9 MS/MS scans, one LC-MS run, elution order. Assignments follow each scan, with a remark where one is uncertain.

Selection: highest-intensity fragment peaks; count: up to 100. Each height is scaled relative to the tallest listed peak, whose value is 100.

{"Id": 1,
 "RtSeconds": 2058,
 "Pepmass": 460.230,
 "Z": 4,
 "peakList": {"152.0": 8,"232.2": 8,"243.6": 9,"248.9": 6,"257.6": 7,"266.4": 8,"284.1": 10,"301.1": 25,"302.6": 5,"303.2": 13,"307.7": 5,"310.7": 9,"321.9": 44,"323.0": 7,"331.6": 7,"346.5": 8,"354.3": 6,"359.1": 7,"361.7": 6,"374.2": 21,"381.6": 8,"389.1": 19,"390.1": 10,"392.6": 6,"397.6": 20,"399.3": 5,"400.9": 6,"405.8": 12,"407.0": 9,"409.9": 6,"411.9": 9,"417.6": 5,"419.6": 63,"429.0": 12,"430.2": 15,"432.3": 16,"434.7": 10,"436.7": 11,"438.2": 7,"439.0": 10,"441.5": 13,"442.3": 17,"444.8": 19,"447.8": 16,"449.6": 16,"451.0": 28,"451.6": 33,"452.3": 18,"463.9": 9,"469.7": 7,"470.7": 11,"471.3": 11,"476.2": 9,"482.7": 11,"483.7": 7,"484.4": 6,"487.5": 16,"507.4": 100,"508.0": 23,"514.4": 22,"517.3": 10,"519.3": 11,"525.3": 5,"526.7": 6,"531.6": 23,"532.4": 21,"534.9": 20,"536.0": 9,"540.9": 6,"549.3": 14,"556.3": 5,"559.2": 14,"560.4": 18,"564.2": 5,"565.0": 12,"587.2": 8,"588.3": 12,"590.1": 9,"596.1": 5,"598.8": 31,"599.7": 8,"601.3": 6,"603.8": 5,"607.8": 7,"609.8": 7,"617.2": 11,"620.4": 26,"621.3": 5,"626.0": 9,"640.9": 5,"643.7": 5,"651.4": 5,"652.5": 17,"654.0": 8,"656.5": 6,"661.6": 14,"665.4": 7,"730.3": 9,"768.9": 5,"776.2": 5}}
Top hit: [Carbamidomethyl]-RYHQPGHEGVTSAVDK
Est. probability: 40%
Could also be: RYH[Carbamidomethyl]QPGHEGVTSAVDK (prob. 35%)
Neutral mass: 1836.891 Da
Fragment assignments, assuming the first: {"y_4": 432.3, "y_5": 519.3, "y_6": 620.4, "y_8 2+": 389.1, "y_12 2+": 598.8, "b_3": 514.4, "b_4 2+": 321.9, "b_9 2+": 560.4, "b_10 2+": 609.8, "y_6 iso1": 621.3}

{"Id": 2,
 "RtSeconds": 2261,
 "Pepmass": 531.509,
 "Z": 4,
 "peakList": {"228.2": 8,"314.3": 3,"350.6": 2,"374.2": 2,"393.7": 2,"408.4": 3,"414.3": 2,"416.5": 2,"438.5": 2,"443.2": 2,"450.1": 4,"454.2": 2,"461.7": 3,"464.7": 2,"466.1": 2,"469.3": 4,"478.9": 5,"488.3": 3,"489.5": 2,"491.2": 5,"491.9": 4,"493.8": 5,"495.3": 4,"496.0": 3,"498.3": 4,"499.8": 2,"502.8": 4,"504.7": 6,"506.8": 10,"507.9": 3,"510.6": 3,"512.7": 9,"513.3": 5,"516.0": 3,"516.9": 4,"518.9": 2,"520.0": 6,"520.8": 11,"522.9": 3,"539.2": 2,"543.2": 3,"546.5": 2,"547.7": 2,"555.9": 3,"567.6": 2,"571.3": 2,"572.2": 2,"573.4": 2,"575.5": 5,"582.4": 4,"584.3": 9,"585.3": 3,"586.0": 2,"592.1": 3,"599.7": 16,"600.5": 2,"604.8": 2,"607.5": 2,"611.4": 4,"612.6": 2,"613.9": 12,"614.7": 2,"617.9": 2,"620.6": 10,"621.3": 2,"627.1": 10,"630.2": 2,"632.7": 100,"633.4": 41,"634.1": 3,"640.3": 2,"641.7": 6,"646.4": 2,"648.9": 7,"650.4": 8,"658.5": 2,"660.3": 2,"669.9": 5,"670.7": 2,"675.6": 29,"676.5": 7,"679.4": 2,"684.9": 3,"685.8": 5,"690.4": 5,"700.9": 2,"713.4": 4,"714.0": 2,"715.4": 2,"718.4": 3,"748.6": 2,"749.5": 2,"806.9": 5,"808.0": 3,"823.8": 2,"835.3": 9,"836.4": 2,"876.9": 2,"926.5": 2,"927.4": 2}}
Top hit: not identified
Neutral mass: 2122.007 Da

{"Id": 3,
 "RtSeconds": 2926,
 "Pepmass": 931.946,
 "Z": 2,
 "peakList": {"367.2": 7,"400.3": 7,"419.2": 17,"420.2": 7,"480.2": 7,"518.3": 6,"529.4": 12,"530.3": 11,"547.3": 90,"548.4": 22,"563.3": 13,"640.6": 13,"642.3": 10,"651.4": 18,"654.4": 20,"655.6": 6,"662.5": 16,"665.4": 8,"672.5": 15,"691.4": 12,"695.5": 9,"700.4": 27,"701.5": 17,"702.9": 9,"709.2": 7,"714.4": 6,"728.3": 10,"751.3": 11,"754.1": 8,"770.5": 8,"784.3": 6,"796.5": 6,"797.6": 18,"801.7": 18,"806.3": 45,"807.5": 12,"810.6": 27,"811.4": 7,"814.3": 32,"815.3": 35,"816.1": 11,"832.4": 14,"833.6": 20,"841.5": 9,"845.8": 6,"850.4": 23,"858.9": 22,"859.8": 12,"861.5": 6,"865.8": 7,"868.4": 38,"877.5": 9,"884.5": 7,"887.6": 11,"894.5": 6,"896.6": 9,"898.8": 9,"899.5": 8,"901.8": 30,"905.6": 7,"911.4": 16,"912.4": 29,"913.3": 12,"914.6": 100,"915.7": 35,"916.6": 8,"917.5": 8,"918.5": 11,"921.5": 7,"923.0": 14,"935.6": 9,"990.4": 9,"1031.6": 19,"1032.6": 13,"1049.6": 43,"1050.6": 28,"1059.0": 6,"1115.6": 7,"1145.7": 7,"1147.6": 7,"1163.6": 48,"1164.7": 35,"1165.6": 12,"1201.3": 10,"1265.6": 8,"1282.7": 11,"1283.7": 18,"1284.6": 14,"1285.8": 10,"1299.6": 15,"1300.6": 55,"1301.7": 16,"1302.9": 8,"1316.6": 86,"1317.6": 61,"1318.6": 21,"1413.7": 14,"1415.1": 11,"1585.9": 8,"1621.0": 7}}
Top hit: FSSQIHNN[Deamidated]GQSDFRPK
Est. probability: 80%
Could also be: FSSQIHNNGQ[Deamidated]SDFRPK (prob. 15%)
Neutral mass: 1861.877 Da
Fragment assignments, assuming the first: {"y_3": 400.3, "y_4": 547.3, "y_5": 662.5, "y_7": 877.5, "y_9": 1049.6, "y_10": 1163.6, "y_11": 1300.6, "y_12": 1413.7, "y_14 2+": 815.3, "b_5": 563.3, "b_6": 700.4, "b_7": 814.3, "b_12": 1316.6, "b_14 2+": 810.6, "y_4-H2O": 529.4, "y_11-H2O": 1282.7, "b_7-H2O": 796.5, "b_8-H2O": 911.4, "b_8-NH3": 912.4, "b_12-NH3": 1299.6, "a_6": 672.5, "b_15 2+ or y_15 2+": 858.9, "parent-H2O 2+": 923.0, "y_4 iso1": 548.4, "b_8-NH3 iso1": 913.3, "y_9 iso1": 1050.6, "y_10 iso1": 1164.7, "y_11 iso1": 1301.7, "b_12 iso1": 1317.6}

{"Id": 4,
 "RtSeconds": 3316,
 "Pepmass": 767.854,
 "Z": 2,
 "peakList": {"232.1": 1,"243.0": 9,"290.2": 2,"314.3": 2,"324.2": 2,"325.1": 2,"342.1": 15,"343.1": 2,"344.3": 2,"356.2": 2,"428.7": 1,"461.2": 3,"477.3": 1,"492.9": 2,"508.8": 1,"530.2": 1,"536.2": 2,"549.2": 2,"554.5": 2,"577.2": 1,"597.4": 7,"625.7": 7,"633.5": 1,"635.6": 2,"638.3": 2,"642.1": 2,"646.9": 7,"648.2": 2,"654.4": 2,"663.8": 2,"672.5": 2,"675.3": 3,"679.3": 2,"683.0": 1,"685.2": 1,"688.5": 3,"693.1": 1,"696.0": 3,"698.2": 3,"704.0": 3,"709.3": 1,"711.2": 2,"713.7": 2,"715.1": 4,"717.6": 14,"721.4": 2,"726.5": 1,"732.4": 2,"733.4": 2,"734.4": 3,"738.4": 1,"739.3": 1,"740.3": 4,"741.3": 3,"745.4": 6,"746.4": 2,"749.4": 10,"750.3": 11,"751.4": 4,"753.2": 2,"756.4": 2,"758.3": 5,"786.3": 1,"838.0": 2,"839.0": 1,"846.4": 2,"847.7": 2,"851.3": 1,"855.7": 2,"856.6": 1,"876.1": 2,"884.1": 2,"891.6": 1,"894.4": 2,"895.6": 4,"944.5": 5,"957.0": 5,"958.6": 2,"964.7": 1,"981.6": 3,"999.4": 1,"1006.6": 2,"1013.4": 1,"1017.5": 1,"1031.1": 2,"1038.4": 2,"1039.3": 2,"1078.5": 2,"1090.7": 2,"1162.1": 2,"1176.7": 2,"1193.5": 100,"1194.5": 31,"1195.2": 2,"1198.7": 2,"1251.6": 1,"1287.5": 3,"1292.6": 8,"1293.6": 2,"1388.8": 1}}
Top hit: [Carbamidomethyl]-GQVPDSC[Carbamidomethyl]C[Carbamidomethyl]INVTK
Est. probability: 65%
Neutral mass: 1533.693 Da
Fragment assignments: {"y_4": 461.2, "y_6": 734.4, "y_7": 894.4, "y_10": 1193.5, "y_10 2+": 597.4, "y_11": 1292.6, "y_11 2+": 646.9, "b_2": 243.0, "b_3": 342.1, "b_11": 1287.5, "y_9-H2O": 1078.5, "b_3-NH3": 325.1, "y_10 iso1": 1194.5, "y_11 iso1": 1293.6}

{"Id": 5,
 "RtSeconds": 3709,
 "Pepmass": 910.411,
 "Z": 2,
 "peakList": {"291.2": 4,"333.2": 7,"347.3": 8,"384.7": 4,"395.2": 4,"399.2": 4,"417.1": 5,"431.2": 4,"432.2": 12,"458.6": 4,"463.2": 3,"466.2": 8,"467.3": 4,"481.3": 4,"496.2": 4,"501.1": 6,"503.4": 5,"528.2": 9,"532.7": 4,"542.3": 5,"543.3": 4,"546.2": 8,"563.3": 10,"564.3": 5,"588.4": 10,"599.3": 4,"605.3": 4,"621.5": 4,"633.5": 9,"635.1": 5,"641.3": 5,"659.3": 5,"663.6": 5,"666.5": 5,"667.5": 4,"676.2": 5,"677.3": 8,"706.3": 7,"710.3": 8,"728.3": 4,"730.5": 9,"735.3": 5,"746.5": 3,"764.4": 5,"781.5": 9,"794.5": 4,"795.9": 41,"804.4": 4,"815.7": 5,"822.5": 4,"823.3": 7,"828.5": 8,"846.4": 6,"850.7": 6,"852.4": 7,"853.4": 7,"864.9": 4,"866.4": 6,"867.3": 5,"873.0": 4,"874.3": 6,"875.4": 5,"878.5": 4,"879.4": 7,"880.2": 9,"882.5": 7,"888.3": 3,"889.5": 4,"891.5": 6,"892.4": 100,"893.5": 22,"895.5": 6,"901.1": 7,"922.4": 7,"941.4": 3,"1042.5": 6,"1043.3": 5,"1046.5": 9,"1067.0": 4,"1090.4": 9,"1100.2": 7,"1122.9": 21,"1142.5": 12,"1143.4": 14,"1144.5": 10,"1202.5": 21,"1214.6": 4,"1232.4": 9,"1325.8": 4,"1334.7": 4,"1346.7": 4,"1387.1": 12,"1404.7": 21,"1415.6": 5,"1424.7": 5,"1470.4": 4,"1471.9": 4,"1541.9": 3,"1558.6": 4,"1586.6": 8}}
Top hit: [Carbamidomethyl]-ATWGDGEDNSPSNVVSK
Est. probability: 90%
Elemental formula: C75H114N22O31; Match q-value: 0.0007; Neutral mass: 1818.807 Da
Fragment assignments: {"y_3": 333.2, "y_4": 432.2, "y_5": 546.2, "y_6": 633.5, "y_7": 730.5, "y_9 2+": 466.2, "y_10": 1046.5, "y_12": 1232.4, "y_14": 1404.7, "y_15 2+": 795.9, "b_8": 889.5, "b_10": 1090.4, "b_15": 1586.6, "y_12-H2O": 1214.6, "b_5 or y_11 2+": 588.4}

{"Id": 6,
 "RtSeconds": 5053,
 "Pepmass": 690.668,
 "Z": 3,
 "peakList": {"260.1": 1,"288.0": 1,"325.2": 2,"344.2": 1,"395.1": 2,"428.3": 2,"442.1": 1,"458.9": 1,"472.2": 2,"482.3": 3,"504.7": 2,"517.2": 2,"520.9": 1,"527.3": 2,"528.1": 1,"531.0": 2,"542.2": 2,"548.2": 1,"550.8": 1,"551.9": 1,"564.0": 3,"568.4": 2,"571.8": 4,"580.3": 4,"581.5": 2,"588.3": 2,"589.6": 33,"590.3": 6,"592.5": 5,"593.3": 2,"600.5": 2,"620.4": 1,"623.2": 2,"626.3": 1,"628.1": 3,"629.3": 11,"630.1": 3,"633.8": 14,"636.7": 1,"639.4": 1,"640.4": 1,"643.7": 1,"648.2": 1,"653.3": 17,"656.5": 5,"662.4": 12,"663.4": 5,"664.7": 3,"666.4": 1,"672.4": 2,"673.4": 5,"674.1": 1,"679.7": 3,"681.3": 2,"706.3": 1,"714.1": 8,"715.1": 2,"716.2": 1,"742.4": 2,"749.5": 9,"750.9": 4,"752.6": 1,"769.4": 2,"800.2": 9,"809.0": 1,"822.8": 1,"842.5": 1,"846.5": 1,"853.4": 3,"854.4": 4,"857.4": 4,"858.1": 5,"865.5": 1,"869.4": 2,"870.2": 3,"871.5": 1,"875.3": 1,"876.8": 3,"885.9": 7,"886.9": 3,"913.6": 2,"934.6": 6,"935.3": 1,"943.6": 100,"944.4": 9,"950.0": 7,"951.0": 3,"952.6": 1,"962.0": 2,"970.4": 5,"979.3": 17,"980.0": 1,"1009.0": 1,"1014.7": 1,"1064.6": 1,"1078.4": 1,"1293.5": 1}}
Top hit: LAN[Deamidated]GDTANEGRVEIFYSGR
Est. probability: 99%
Elemental formula: C88H136N26O32; Neutral mass: 2068.982 Da
Fragment assignments: {"y_4": 482.3, "y_5": 629.3, "y_9 2+": 564.0, "y_10 2+": 592.5, "y_12 2+": 714.1, "y_13 2+": 749.5, "y_14 2+": 800.2, "y_15 2+": 857.4, "y_16 2+": 885.9, "y_17 2+": 943.6, "y_18 2+": 979.3, "y_18 3+": 653.3, "b_5": 472.2, "b_13 2+": 664.7, "y_7-H2O": 853.4, "y_7-NH3": 854.4, "y_5 iso1": 630.1}

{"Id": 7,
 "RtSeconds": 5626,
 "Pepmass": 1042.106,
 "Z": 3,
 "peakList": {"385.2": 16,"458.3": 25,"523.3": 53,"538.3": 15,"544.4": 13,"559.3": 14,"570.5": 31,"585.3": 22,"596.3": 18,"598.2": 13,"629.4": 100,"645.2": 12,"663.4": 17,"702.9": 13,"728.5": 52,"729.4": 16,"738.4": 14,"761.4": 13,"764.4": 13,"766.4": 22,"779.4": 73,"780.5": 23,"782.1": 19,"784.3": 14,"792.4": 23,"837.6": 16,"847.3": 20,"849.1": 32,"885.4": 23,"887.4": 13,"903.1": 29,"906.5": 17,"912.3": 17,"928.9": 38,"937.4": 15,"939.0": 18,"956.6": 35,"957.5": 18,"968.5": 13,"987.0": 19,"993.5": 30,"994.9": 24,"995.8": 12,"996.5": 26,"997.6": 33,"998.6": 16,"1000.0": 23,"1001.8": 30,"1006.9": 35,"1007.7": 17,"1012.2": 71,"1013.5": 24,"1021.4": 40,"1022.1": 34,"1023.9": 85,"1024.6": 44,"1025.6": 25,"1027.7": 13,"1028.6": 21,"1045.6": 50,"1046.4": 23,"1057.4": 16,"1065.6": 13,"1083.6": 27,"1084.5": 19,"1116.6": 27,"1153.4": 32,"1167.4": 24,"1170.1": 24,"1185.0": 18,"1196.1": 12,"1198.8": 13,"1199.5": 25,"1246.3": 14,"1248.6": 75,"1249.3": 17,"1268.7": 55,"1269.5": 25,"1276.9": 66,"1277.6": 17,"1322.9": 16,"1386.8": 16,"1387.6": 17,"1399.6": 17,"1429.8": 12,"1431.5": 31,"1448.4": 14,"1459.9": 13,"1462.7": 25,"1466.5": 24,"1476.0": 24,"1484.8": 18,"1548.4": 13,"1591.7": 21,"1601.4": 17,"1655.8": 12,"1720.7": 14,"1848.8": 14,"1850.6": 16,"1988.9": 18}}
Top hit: [Carbamidomethyl]-C[Carbamidomethyl]TAC[Carbamidomethyl]ELGYAGQYC[Carbamidomethyl]EQC[Carbamidomethyl]APGYVGNPSVR
Est. probability: 50%
Could also be: C[Carbamidomethyl]TAC[Carbamidomethyl]E[Carbamidomethyl]LGYAGQYC[Carbamidomethyl]EQC[Carbamidomethyl]APGYVGNPSVR (prob. 10%)
Neutral mass: 3123.296 Da
Fragment assignments, assuming the first: {"y_4": 458.3, "y_6": 629.4, "y_7": 728.5, "y_10": 1045.6, "y_10 2+": 523.3, "y_11": 1116.6, "y_13 2+": 702.9, "y_15 2+": 847.3, "y_16 2+": 928.9, "y_18 2+": 1021.4, "y_19 2+": 1057.4, "y_21 2+": 1167.4, "b_6": 792.4, "b_8": 1012.2, "b_9": 1083.6, "b_11": 1268.7, "b_12": 1431.5, "b_13": 1591.7, "b_14": 1720.7, "b_15": 1848.8, "b_20 2+": 1198.8, "b_21 2+": 1248.6, "b_26 2+": 1476.0, "y_10-NH3": 1028.6, "b_22 2+ or y_12": 1276.9, "y_7 iso1": 729.4, "y_10 iso1": 1046.4, "b_9 iso1": 1084.5, "b_11 iso1": 1269.5}

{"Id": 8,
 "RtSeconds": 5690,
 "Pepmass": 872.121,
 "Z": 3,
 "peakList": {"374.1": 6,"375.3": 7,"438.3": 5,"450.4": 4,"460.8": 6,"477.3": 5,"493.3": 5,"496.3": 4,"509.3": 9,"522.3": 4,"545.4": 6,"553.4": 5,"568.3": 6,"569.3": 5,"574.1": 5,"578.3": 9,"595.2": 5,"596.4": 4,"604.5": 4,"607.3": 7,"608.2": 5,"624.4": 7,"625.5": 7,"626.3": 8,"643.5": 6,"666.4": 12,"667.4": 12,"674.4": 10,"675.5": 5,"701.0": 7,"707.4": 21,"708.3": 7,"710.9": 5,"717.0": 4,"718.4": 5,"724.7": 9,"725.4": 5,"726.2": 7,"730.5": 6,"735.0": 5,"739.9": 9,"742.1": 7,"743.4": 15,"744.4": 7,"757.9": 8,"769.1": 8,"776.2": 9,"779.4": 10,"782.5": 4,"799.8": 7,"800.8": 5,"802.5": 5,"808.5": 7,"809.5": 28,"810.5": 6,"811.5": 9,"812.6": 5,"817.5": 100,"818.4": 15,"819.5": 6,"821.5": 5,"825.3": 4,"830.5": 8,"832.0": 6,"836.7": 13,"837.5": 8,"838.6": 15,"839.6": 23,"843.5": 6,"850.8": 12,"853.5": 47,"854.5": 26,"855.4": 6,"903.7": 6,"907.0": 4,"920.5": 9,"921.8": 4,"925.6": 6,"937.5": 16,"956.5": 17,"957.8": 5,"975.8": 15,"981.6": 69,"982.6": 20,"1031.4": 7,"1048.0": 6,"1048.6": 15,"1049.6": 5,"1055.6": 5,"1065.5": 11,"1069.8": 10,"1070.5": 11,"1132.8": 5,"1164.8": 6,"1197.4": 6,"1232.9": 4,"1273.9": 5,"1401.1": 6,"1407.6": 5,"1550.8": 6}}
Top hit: not identified
Neutral mass: 2613.341 Da

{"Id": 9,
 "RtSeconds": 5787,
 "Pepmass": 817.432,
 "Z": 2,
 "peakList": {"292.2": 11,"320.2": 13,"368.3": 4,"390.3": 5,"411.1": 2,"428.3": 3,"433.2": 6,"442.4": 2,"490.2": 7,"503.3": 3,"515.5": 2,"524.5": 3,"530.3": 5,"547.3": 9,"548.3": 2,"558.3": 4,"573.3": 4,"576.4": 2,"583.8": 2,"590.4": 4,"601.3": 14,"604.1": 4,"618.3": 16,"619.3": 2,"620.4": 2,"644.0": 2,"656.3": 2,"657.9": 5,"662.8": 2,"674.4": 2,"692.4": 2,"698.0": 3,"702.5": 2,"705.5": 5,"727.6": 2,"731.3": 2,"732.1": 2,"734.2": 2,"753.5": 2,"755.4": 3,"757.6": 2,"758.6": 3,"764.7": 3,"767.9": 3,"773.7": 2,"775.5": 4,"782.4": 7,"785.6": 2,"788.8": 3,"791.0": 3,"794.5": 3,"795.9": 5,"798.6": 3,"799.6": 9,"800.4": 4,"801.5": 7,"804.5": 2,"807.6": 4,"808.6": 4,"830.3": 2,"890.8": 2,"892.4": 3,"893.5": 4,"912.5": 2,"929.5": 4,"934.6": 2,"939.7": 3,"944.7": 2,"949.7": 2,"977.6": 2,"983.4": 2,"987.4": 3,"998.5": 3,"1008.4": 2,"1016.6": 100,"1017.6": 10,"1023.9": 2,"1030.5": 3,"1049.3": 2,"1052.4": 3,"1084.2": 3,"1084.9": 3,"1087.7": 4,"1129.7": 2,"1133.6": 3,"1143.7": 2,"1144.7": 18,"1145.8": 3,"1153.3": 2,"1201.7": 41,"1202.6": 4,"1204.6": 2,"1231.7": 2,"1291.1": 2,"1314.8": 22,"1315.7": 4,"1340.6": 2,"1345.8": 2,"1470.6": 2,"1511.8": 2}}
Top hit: [Carbamidomethyl]-VYIGGAPDVTTLTGGR
Est. probability: 65%
Neutral mass: 1632.849 Da
Fragment assignments: {"y_4": 390.3, "y_5": 503.3, "y_7": 705.5, "y_8": 804.5, "y_10": 1016.6, "y_11": 1087.7, "y_12": 1144.7, "y_13": 1201.7, "y_14": 1314.8, "y_14 2+": 657.9, "b_2": 320.2, "b_4": 490.2, "b_5": 547.3, "b_6": 618.3, "b_9": 929.5, "b_10": 1030.5, "b_13": 1345.8, "y_10-H2O": 998.5, "a_2": 292.2, "a_6": 590.4, "y_13 2+ or b_6-NH3": 601.3, "b_5 iso1": 548.3, "b_6 iso1": 619.3, "y_10 iso1": 1017.6, "y_12 iso1": 1145.8, "y_13 iso1": 1202.6, "y_14 iso1": 1315.7}

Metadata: The biological material was derived from Canis lupus familiaris. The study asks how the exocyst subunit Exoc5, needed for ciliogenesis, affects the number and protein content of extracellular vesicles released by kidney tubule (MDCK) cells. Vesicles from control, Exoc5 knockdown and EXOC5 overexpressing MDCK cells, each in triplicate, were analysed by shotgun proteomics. Conditions of this sample: strain: MDCK; material: extracellular vesicles from conditioned medium; medium: MEM with 5% exosome-depleted FBS; extract: ultracentrifugation pellet, tryptic digest. Proteolysis was carried out with trypsin. Tandem mass spectra were obtained on LTQ Orbitrap Elite. Low-resolution MS/MS; allow 0.5 m/z on fragment masses.